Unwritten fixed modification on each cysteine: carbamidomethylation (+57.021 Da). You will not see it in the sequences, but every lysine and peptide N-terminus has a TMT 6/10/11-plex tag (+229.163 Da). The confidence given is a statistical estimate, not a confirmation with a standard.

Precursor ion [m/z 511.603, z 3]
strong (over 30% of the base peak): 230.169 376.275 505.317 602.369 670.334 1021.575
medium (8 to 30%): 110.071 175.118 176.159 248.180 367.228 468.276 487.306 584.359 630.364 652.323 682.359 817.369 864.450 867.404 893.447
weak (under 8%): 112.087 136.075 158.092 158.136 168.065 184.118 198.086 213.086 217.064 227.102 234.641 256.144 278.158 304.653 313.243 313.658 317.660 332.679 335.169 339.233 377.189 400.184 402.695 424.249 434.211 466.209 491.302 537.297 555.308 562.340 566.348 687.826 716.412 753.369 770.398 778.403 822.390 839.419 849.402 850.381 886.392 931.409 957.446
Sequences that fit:
#1 HTSDM(+15.99)NPEK: 90%
Calculated mass: 1531.7706 Da; Backbone bonds with an ion: 8 of 8; Precursor neutral mass: 1531.787 Da; Order not fixed by the main ion series: none
Fragment matches:
- y(1), 376.275
- y(2), 505.317
- y(3), 602.369
- y(4), 716.412
- b(1), 367.228
- b(1)²⁺, 184.118
- b(2), 468.276
- b(2)²⁺, 234.641
- b(3), 555.308
- b(3)²⁺, 278.158
- b(4), 670.334
- b(5), 817.369
- b(6), 931.409
- b(6)²⁺, 466.209
- y(2)-H2O, 487.306
- y(3)-H2O, 584.359
- b(3)-H2O, 537.297
- b(4)-H2O, 652.323
- b(5)-CH4SO, 753.369
- b(5)-H2O²⁺, 400.184
- a(1), 339.233
- int(PE), 227.102
- H immonium, 110.071
- whole tag, 230.169

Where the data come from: The sample originates from Nematostella vectensis. Sample details: material: decellularized mesoglea (extracellular matrix). Proteins were cut into peptides with trypsin. The instrument was Q Exactive.